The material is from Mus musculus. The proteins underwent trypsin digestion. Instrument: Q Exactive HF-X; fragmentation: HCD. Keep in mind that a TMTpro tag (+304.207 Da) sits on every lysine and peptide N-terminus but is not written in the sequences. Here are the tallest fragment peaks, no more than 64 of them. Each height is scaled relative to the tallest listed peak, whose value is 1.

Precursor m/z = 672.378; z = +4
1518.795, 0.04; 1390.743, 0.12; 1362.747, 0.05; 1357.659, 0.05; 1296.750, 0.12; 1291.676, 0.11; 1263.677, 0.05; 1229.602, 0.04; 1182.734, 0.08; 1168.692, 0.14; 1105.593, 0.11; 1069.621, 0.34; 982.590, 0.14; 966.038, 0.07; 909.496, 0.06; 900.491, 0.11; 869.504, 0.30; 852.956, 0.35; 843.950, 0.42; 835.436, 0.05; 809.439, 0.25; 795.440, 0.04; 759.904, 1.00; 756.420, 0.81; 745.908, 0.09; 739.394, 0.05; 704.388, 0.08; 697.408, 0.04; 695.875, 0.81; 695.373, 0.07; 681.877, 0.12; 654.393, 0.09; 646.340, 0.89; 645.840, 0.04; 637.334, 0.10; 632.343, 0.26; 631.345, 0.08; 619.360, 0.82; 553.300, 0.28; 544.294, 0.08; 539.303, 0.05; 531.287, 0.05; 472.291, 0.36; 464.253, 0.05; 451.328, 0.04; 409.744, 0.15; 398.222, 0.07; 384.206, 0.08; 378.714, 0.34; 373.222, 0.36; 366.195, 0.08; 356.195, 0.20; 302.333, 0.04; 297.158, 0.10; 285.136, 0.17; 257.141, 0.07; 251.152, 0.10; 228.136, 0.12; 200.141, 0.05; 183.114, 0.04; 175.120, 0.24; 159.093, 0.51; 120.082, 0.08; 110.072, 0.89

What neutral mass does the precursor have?
Subtract 1.00728 from the m/z and multiply the result by 4: 2685.483 Da.

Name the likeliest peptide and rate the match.
1. LREDEGTWVQVSLLHFVPTR, high, 99%

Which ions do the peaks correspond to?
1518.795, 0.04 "b10"; 1390.743, 0.12 "b9"; 1362.747, 0.05 "a9"; 1357.659, 0.05 "unassigned"; 1296.750, 0.12 "y11"; 1291.676, 0.11 "b8"; 1263.677, 0.05 "a8"; 1229.602, 0.04 "unassigned"; 1182.734, 0.08 "unassigned"; 1168.692, 0.14 "y10"; 1105.593, 0.11 "b7"; 1069.621, 0.34 "y9"; 982.590, 0.14 "y8"; 966.038, 0.07 "b14 2+"; 909.496, 0.06 "b13 2+"; 900.491, 0.11 "b13-H2O 2+"; 869.504, 0.30 "y7"; 852.956, 0.35 "b12 2+"; 843.950, 0.42 "b12-H2O 2+"; 835.436, 0.05 "unassigned"; 809.439, 0.25 "b11 2+"; 795.440, 0.04 "unassigned"; 759.904, 1.00 "b10 2+"; 756.420, 0.81 "y6"; 745.908, 0.09 "unassigned"; 739.394, 0.05 "y6-NH3"; 704.388, 0.08 "unassigned"; 697.408, 0.04 "unassigned"; 695.875, 0.81 "b9 2+"; 695.373, 0.07 "unassigned"; 681.877, 0.12 "unassigned"; 654.393, 0.09 "unassigned"; 646.340, 0.89 "b8 2+"; 645.840, 0.04 "unassigned"; 637.334, 0.10 "b8-H2O 2+"; 632.343, 0.26 "unassigned"; 631.345, 0.08 "unassigned"; 619.360, 0.82 "y5"; 553.300, 0.28 "b7 2+"; 544.294, 0.08 "b7-H2O 2+"; 539.303, 0.05 "unassigned"; 531.287, 0.05 "unassigned"; 472.291, 0.36 "y4"; 464.253, 0.05 "unassigned"; 451.328, 0.04 "unassigned"; 409.744, 0.15 "b4 2+"; 398.222, 0.07 "int LHF"; 384.206, 0.08 "int HFV"; 378.714, 0.34 "y6 2+"; 373.222, 0.36 "y3"; 366.195, 0.08 "unassigned"; 356.195, 0.20 "y3-NH3"; 302.333, 0.04 "unassigned"; 297.158, 0.10 "unassigned"; 285.136, 0.17 "int HF"; 257.141, 0.07 "int HF-CO"; 251.152, 0.10 "int LH"; 228.136, 0.12 "y4-NH3 2+"; 200.141, 0.05 "unassigned"; 183.114, 0.04 "unassigned"; 175.120, 0.24 "y1"; 159.093, 0.51 "W immonium"; 120.082, 0.08 "F immonium"; 110.072, 0.89 "H immonium"